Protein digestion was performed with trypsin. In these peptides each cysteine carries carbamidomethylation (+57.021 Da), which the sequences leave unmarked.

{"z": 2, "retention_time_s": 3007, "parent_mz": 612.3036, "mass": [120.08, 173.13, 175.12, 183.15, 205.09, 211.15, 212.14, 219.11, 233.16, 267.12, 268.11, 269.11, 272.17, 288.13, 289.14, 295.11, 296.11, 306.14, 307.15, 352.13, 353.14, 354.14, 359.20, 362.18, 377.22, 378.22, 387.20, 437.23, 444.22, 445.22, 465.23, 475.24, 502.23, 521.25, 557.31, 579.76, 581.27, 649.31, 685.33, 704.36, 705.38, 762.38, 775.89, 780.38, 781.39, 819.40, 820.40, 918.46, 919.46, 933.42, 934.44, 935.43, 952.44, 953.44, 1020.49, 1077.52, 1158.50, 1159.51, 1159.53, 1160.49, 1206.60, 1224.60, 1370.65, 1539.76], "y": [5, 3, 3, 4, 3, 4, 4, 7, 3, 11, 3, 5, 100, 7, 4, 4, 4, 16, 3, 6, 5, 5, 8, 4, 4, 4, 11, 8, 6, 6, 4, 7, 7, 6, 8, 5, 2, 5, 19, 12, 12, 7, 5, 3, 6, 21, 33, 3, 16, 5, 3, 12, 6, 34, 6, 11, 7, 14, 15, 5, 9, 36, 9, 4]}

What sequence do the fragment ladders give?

The neutral mass calculated from the precursor m/z 612.3036 and charge 2+ is 1222.593 Da.

Beginning at water plus a proton (19.018), read the y ions from the C-terminus:
y1 175.12: +156.10 = R
y2 272.17: +97.05 = P
y3 387.20: +115.03 = D
y4 444.22: +57.02 = G
y5 557.31: +113.09 = L/I
y6 704.36: +147.05 = F
y7 819.40: +115.04 = D
y8 918.46: +99.06 = V
Last y ion to whole peptide (MH+): 305.14 = an unassigned stretch

Beginning at a proton (1.007), read the b ions from the N-terminus:
b2 205.09: +204.08 = a gap, perhaps F + G
b3 306.14: +101.05 = T
b? 780.38: +474.24 = an unassigned stretch
b? 952.44: +172.06 = a gap, perhaps D + G
End of the b ladder to MH+ - H2O: 253.15 = a gap, perhaps P + R

From these steps alone: <204.08>TVDFLGDPR. I and L are not distinguished.

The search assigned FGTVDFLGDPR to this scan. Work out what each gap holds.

FG weighs 204.090, for the gap of 204.08.
The whole peptide comes to 1222.598 Da, against 1222.593 measured.

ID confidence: 0.99
Peak identities: y(1)+ = 175.12 | y(2)+ = 272.17 | y(3)+ = 387.20 | y(4)+ = 444.22 | y(5)+ = 557.31 | y(6)+ = 704.36 | y(7)+ = 819.40 | y(8)+ = 918.46 | b(2)+ = 205.09 | b(3)+ = 306.14 | b(7)+ = 780.38 | b(9)+ = 952.44 | b(3)-H2O+ = 288.13 | b(5)-H2O+ = 502.23 | b(6)-H2O+ = 649.31 | b(7)-H2O+ = 762.38 | b(9)-H2O+ = 934.44 | int. VDF = 362.18 | imm(F) = 120.08